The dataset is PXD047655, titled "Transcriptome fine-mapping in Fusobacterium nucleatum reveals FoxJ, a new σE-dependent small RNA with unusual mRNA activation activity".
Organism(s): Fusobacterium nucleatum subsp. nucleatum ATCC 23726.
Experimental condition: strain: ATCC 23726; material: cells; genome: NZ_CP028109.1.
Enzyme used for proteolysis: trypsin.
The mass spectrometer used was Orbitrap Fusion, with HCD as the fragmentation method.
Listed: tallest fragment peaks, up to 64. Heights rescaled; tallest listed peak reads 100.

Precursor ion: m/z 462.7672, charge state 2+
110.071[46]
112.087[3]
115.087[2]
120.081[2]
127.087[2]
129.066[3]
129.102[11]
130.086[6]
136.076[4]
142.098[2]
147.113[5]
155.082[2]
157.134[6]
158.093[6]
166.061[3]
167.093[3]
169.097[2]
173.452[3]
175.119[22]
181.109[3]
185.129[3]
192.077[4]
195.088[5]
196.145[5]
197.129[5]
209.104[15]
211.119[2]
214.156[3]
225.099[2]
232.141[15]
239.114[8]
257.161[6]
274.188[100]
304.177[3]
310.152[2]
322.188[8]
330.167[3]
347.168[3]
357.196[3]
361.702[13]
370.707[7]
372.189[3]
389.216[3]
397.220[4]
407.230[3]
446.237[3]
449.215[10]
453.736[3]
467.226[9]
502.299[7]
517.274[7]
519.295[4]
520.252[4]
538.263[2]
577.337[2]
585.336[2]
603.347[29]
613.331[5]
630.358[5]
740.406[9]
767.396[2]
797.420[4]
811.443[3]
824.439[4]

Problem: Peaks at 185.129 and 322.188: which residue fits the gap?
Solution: Observed difference: 137.059. Matching residue: histidine (H). Residue mass: 137.059.

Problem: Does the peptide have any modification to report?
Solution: None.

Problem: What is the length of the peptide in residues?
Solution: Its length is 8 residues.

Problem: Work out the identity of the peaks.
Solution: 110.07 H immonium | 112.09 R-17 immonium | 157.13 a(2) | 158.09 y(1)-17 | 175.12 y(1) | 181.11 internal AH-28 | 185.13 b(2) | 209.10 internal AH | 211.12 internal HT-28 | 239.11 internal HT | 257.16 y(2)-17 | 274.19 y(2) | 304.18 b(3)-18 | 310.15 internal AHT | 322.19 b(3) | 330.17 internal TLD | 361.70 y(6)-18^2 | 370.71 y(6)^2 | 372.19 y(3)-17 | 389.22 y(3) | 397.22 y(7)-18^2 | 467.23 internal HTLD | 502.30 y(4) | 585.34 y(5)-18 | 603.35 y(5) | 740.41 y(6) | 811.44 y(7)

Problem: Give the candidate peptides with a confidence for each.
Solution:
- IAHTLDVR (0.99)

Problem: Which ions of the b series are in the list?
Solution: b2 and b3.

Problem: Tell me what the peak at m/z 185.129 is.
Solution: The peak at m/z 185.129 belongs to b(2), i.e. the first 2 residues (IA), charge 1+.

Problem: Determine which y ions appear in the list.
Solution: y1, y2, y3, y4, y5, y6 and y7.